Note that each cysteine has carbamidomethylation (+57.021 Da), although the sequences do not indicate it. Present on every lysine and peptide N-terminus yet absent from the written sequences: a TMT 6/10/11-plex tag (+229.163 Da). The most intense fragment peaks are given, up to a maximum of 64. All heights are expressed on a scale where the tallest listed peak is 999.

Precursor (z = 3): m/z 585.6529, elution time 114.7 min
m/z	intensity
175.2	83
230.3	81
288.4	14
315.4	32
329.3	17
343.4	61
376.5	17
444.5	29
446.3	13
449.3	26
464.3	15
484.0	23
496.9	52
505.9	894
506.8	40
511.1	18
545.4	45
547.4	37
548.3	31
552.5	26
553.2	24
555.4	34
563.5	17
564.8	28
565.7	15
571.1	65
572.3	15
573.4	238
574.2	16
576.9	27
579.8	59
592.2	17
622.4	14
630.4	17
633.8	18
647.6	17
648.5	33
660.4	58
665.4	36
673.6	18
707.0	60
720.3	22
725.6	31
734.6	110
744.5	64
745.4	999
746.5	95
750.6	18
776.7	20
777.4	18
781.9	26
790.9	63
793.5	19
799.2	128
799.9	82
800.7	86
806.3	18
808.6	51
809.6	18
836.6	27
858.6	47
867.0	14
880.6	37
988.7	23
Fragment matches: no assignments
Leading candidate: none found
Precursor neutral mass: 1753.937 Da

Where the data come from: Taxon: Mus musculus. Conditions of this sample: strain: Diversity Outbred; material: heart; mixed in run: 10 mice of ages 6, 12 and 18 months, both sexes. Digested with trypsin. Acquired on Orbitrap Fusion with CID. Low-resolution MS/MS; allow 0.5 m/z on fragment masses.